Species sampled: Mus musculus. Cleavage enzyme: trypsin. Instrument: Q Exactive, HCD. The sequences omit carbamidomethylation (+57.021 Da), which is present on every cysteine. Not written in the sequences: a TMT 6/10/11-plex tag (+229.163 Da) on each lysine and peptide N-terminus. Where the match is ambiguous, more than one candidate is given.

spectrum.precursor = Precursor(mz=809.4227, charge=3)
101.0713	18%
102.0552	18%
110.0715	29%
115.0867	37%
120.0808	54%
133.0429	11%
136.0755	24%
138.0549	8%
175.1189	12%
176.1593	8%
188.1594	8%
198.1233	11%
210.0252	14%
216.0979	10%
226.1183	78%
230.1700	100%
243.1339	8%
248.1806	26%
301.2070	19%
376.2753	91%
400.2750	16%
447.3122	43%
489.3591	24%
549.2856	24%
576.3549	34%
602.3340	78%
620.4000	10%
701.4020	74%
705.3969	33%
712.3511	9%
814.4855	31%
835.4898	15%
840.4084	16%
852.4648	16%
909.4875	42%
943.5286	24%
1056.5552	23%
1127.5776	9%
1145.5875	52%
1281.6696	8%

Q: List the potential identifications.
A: AVSDVLESDPQFGFEEAK
Confidence: very strong

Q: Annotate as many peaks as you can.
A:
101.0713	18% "imm(Q)"
102.0552	18% "imm(E)"
110.0715	29% "unknown"
115.0867	37% "unknown"
120.0808	54% "imm(F)"
133.0429	11% "unknown"
136.0755	24% "unknown"
138.0549	8% "unknown"
175.1189	12% "unknown"
176.1593	8% "unknown"
188.1594	8% "unknown"
198.1233	11% "internal PQ-CO"
210.0252	14% "unknown"
216.0979	10% "unknown"
226.1183	78% "internal PQ"
230.1700	100% "whole tag"
243.1339	8% "internal LE"
248.1806	26% "unknown"
301.2070	19% "b1"
376.2753	91% "y1"
400.2750	16% "b2"
447.3122	43% "y2"
489.3591	24% "unknown"
549.2856	24% "unknown"
576.3549	34% "y3"
602.3340	78% "b4"
620.4000	10% "unknown"
701.4020	74% "b5"
705.3969	33% "y4"
712.3511	9% "unknown"
814.4855	31% "b6"
835.4898	15% "unknown"
840.4084	16% "unknown"
852.4648	16% "y5"
909.4875	42% "y6"
943.5286	24% "b7"
1056.5552	23% "y7"
1127.5776	9% "b9-H2O"
1145.5875	52% "b9"
1281.6696	8% "y9"

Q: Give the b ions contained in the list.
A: b1, b2, b4, b5, b6, b7 and b9.

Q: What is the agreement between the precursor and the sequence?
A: That is an error of +1.8 ppm, since the calculated m/z is 809.4212.

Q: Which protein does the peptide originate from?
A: 4'-phosphopantetheine phosphatase (Pank4, Q80YV4), residues 573 to 590.